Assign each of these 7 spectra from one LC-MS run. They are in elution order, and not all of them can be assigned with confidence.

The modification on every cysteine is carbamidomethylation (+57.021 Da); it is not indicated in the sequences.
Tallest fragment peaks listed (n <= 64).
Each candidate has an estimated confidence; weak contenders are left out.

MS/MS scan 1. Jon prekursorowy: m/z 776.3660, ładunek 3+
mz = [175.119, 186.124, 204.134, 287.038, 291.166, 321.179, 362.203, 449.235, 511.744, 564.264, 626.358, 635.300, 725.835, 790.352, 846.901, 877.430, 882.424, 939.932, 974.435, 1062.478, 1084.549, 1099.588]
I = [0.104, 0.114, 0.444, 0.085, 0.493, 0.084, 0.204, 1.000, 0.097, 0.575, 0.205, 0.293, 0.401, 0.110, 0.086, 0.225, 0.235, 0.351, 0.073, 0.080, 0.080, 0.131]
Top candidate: RHAEQERDELADEIAN[Deamidated]SASGK [high, 90%]
Mods: deamidation on N16
Formula: C93H151N31O39
Monoisotopic mass: 2326.0785 Da
Cleavages seen: 9 of 20
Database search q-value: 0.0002
Identified fragments:
- y2-H2O, 186.124
- y2, 204.134
- y3, 291.166
- y4, 362.203
- y5, 449.235
- b8^2, 511.744
- y6, 564.264
- y7, 635.300
- b12^2, 725.835
- b13^2, 790.352
- b14^2, 846.901
- y9, 877.430
- b15^2, 882.424
- b16^2, 939.932
- y10-H2O, 974.435
- b19^2, 1062.478

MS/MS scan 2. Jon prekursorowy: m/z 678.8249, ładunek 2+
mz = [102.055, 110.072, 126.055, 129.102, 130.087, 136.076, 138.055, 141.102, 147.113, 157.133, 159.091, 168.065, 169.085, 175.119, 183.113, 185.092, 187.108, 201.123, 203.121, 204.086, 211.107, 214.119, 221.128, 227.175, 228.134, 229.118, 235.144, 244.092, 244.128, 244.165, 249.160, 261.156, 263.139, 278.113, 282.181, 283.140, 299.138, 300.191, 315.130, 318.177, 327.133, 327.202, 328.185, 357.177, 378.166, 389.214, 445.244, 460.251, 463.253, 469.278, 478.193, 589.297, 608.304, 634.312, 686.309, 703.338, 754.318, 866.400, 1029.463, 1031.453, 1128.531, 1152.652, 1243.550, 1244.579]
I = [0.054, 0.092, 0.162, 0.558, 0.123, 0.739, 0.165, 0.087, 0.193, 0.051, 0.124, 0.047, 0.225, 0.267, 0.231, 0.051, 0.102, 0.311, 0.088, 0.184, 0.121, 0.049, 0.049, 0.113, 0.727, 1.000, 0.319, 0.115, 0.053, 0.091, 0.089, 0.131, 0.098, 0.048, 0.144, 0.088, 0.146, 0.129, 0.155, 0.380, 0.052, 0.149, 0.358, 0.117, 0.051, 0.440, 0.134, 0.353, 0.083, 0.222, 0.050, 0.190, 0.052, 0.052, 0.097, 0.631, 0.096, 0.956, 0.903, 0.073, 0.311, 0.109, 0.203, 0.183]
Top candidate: IN[Deamidated]VYYNEAAGNK [very high, 98%]
Mods: deamidation on N2
Formula: C60H89N15O21
Monoisotopic mass: 1355.6357 Da
Cleavages seen: 11 of 11
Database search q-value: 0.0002
Identified fragments:
- immonium E, 102.055
- y1-H2O, 129.102
- y1-NH3, 130.087
- immonium Y, 136.076
- y1, 147.113
- a2, 201.123
- b2-H2O, 211.107
- b2, 229.118
- internal VY-CO, 235.144
- internal NE, 244.092
- y2-NH3, 244.128
- y2, 261.156
- internal VY, 263.139
- internal YN, 278.113
- internal YY-CO, 299.138
- a3, 300.191
- internal NEA, 315.130
- y3, 318.177
- internal YY, 327.133
- b3, 328.185
- internal N[Deamidated]VY, 378.166
- y4, 389.214
- y5, 460.251
- internal YNEA, 478.193
- y6, 589.297
- y7-NH3, 686.309
- y7, 703.338
- y8, 866.400
- y9, 1029.463
- y10, 1128.531
- y11, 1243.550

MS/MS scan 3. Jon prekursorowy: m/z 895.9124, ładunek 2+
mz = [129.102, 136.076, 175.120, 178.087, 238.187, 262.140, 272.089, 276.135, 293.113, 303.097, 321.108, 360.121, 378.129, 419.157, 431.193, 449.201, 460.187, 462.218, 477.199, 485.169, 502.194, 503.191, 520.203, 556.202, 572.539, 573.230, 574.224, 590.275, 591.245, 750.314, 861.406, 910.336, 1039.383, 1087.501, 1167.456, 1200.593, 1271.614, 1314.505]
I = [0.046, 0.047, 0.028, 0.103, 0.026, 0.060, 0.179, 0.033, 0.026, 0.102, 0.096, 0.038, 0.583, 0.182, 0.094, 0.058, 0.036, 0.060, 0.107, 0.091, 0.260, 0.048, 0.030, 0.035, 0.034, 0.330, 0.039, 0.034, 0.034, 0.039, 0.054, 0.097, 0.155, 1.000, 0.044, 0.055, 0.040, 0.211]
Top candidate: [Acetyl]-DNFTAIPEGTNGVEER [low, 40%]
Identified fragments:
- y1, 175.120
- b2, 272.089
- b3, 419.157
- b4-H2O, 502.194
- b4, 520.203
- b5-H2O, 573.230
- b5-NH3, 574.224
- b5, 591.245
- y8, 861.406
- y10, 1087.501
- y11, 1200.593
- y12, 1271.614

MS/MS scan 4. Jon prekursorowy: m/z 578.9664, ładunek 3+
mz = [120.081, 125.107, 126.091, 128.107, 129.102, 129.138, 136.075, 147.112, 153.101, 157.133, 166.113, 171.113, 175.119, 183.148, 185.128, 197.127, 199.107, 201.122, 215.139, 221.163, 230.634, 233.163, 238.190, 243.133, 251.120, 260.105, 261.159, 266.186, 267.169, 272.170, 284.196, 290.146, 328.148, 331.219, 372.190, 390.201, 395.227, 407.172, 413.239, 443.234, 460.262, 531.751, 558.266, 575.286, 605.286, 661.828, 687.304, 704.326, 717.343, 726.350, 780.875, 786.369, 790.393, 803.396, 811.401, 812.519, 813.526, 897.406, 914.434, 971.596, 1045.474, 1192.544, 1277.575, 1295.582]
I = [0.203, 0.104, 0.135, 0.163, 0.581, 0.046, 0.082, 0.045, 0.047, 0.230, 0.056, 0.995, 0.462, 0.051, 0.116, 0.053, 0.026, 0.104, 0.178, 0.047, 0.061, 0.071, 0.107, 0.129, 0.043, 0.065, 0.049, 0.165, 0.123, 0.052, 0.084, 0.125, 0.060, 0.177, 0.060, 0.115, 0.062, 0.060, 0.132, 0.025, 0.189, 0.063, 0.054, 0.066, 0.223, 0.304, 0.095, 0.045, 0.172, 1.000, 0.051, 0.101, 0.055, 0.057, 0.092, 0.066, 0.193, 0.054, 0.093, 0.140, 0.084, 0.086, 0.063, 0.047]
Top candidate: [Acetyl]-LKEIFMQVEDERR [high, 85%]
Mods: acetylation on the N-terminus
Formula: C75H123N21O24S
Monoisotopic mass: 1733.8771 Da
Cleavages seen: 11 of 12
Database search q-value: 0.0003
Identified fragments:
- immonium F, 120.081
- a1, 128.107
- y2^2, 166.113
- y1, 175.119
- internal EI-CO, 215.139
- y3^2, 230.634
- internal IF-CO, 233.163
- internal EI, 243.133
- internal MQ, 260.105
- internal IF, 261.159
- b2-H2O, 266.186
- b2-NH3, 267.169
- b2, 284.196
- y2, 331.219
- internal EIF-H2O, 372.190
- internal EIF, 390.201
- b3-H2O, 395.227
- internal FMQ, 407.172
- b3, 413.239
- y3-NH3, 443.234
- y3, 460.262
- y8^2, 531.751
- y4-NH3, 558.266
- y4, 575.286
- y9^2, 605.286
- y10^2, 661.828
- y5-NH3, 687.304
- y5, 704.326
- y11-H2O^2, 717.343
- y11^2, 726.350
- b12^2, 780.875
- y6-NH3, 786.369
- y12^2, 790.393
- y6, 803.396
- y7-NH3, 914.434
- y8-NH3, 1045.474
- y9-NH3, 1192.544

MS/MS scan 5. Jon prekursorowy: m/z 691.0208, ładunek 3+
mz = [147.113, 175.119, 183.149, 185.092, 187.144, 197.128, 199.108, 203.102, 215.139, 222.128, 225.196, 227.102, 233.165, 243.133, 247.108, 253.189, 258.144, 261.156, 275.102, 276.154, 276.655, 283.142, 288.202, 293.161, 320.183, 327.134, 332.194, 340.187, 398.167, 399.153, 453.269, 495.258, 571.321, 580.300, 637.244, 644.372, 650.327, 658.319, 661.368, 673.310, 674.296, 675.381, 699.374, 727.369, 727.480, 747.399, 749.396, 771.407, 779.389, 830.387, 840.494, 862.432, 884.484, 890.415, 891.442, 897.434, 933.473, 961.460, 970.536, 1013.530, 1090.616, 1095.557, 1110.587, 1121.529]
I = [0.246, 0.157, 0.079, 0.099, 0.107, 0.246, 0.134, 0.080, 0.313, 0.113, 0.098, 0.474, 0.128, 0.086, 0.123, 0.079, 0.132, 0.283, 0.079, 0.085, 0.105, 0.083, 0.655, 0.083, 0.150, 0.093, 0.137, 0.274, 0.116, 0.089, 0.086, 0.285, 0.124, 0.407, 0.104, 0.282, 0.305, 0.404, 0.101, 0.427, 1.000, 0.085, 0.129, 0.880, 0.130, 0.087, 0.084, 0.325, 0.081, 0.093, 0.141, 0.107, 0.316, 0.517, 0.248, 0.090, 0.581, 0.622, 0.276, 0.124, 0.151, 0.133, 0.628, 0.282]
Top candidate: [Delta:H(2)C(2)]-RHPYFYAPELLYYANK [high, 85%]
Mods: an acetaldehyde adduct on the N-terminus
Monoisotopic mass: 2070.0363 Da
Cleavages seen: 12 of 15
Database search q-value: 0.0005
Identified fragments:
- y1, 147.113
- y2, 261.156
- b2, 320.183
- y3, 332.194
- internal PEL, 340.187
- internal PELL, 453.269
- y4, 495.258
- b4, 580.300
- y5, 658.319
- a5, 699.374
- b5, 727.369
- y6, 771.407
- y7, 884.484
- b14-NH3^2, 897.434
- a7, 933.473
- b7, 961.460
- y8, 1013.530
- y9, 1110.587

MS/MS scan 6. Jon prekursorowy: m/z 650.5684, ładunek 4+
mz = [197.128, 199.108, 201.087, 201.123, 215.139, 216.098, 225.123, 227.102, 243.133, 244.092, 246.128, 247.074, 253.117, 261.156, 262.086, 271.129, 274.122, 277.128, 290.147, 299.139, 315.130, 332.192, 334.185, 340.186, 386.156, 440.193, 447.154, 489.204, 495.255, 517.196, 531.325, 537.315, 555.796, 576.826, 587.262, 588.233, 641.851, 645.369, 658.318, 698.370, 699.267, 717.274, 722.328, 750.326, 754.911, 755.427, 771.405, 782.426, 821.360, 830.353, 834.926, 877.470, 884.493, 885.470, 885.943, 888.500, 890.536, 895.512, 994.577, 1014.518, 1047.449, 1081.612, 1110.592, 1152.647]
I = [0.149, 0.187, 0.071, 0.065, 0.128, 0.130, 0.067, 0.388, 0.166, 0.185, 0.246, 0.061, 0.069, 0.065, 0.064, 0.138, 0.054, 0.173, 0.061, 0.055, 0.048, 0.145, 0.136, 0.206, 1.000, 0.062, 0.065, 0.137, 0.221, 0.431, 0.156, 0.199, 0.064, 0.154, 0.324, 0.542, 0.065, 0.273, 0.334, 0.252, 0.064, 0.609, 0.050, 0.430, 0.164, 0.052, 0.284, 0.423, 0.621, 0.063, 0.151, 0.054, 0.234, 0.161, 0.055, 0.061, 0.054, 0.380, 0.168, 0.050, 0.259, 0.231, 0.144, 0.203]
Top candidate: [Acetyl]-VEDMAELTCLNEASVLHNLKDR [high, 90%]
Mods: acetylation on the N-terminus
Formula: C108H179N31O39S2
Monoisotopic mass: 2598.2418 Da
Cleavages seen: 17 of 21
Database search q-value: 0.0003
Identified fragments:
- internal LT-H2O, 197.128
- internal AE, 201.087
- internal LT, 215.139
- internal NE-CO, 216.098
- a2, 243.133
- internal NE, 244.092
- internal CL-CO, 246.128
- internal DM, 247.074
- b2-H2O, 253.117
- internal TC, 262.086
- b2, 271.129
- internal CL, 274.122
- y2, 290.147
- internal NEA, 315.130
- b3, 386.156
- internal EDMA, 447.154
- a4, 489.204
- b4, 517.196
- y4, 531.325
- y10^2, 576.826
- b5, 588.233
- y5, 645.369
- y12^2, 698.370
- b6-H2O, 699.267
- b6, 717.274
- y13^2, 754.911
- y6, 782.426
- b7, 830.353
- y14^2, 834.926
- y7, 895.512
- y8, 994.577
- y9, 1081.612
- y10, 1152.647

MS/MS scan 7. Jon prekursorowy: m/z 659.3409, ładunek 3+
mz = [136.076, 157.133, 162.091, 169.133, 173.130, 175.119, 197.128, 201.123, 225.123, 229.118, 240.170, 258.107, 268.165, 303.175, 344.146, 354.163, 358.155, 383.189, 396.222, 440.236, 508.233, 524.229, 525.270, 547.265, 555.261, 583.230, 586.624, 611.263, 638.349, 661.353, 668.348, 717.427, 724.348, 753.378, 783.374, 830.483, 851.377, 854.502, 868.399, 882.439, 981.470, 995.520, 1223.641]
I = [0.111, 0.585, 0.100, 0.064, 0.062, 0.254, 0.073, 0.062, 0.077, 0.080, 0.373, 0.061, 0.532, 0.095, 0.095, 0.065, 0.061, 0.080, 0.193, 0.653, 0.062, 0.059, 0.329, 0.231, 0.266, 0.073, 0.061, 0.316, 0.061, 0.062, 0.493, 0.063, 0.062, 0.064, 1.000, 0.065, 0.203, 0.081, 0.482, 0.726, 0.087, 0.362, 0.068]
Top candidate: [Delta:H(2)C(2)]-LQQELDDLLVDLDHQR [high, 90%]
Mods: an acetaldehyde adduct on the N-terminus
Monoisotopic mass: 1975.0011 Da
Cleavages seen: 14 of 15
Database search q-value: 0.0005
Identified fragments:
- y1, 175.119
- internal LD-CO, 201.123
- internal LD, 229.118
- a2, 240.170
- internal QE, 258.107
- b2, 268.165
- y2, 303.175
- internal LDD, 344.146
- y6-H2O^2, 383.189
- b3, 396.222
- y3, 440.236
- b4-NH3, 508.233
- b4, 525.270
- y4, 555.261
- b5, 638.349
- y5, 668.348
- b6, 753.378
- y6, 783.374
- b7-NH3, 851.377
- b7, 868.399
- y7, 882.439
- b8, 981.470
- y8, 995.520
- y10, 1223.641

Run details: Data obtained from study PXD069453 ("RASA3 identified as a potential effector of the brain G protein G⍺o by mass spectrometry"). The sample derives from Mus musculus. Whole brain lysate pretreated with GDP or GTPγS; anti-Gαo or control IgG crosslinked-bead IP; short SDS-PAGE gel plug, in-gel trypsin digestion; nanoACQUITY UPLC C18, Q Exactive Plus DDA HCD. Experimental condition: material: whole brain lysate immunoprecipitate; treatment: anti-Gαo IP, GTPγS; dose: 100 µM nucleotide; extract: gel plug in-gel tryptic digest. The protease used was trypsin. The instrument in this experiment was Q Exactive Plus.